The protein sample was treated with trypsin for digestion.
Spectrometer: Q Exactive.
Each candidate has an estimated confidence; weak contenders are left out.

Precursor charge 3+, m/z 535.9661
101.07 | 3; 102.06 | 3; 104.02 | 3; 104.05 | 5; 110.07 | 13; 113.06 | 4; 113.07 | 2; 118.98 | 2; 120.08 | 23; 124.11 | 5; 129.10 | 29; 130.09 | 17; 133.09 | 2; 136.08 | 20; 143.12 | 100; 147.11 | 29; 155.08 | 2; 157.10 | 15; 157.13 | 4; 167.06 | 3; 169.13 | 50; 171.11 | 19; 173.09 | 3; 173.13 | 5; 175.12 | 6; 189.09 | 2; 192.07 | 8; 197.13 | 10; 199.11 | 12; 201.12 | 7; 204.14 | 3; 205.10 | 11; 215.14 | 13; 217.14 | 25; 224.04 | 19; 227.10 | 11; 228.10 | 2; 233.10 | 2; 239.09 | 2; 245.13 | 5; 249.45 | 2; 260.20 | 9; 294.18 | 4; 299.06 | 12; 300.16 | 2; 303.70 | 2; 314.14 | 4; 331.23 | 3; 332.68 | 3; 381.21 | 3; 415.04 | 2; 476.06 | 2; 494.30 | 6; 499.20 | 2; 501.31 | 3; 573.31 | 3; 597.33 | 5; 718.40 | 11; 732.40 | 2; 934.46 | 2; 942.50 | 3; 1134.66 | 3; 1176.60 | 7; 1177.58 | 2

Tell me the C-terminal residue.
Lysine, K.

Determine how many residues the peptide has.
Peptide length = 14 residues.

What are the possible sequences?
GIEISERDVIYAIK (confident, 99%)

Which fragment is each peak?
102.06,immonium E
129.10,y1-H2O
130.09,y1-NH3
136.08,immonium Y
143.12,a2
147.11,y1
171.11,b2
260.20,y2
300.16,b3
331.23,y3
494.30,y4
597.33,y10++
718.40,y12++

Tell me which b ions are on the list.
b2 and b3.

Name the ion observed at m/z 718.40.
The ion y12++ accounts for m/z 718.40: the last 12 residues (EISERDVIYAIK), charge 2+.